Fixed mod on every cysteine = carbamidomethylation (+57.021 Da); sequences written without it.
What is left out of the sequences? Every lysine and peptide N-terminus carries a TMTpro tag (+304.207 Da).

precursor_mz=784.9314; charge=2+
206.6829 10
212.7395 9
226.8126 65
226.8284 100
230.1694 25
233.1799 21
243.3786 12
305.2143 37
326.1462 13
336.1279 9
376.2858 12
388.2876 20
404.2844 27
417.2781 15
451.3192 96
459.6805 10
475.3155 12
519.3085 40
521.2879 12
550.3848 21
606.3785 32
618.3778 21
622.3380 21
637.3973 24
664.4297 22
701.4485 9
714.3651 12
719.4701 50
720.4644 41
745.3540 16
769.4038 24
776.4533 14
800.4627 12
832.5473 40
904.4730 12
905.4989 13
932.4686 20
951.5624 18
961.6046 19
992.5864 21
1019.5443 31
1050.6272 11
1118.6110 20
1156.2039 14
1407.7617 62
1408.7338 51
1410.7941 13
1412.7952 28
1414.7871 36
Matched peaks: 451.3192 (y1), 637.3973 (y2), 800.4627 (y3), 521.2879 (b2), 622.3380 (b3), 769.4038 (b4), 932.4686 (b5), 904.4730 (a5), 305.2143 (cleaved tag)
Rank 1: SETFYWK
How sure: firm, 98%
Formula: C63[13C]14H111N11[15N]4O19
Monoisotopic mass: 1567.8532 Da
Cleavages seen: 5 of 6
Source protein: Uncharacterized protein (Bd3440, Q6MHU6)
Residues: 184-190
Precursor neutral mass: 1567.848 Da
Residues whose order the peaks leave open: S1-E2

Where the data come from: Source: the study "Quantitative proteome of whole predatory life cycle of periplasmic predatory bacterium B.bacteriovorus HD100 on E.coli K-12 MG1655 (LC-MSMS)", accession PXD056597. The sample analysed here came from Bdellovibrio bacteriovorus HD100. Sample details: strain: HD100 and K-12 MG1655; material: cell pellet; genotype: wild type; medium: Ca/HEPES buffer. The protease here was trypsin. Instrument | Orbitrap Fusion Lumos.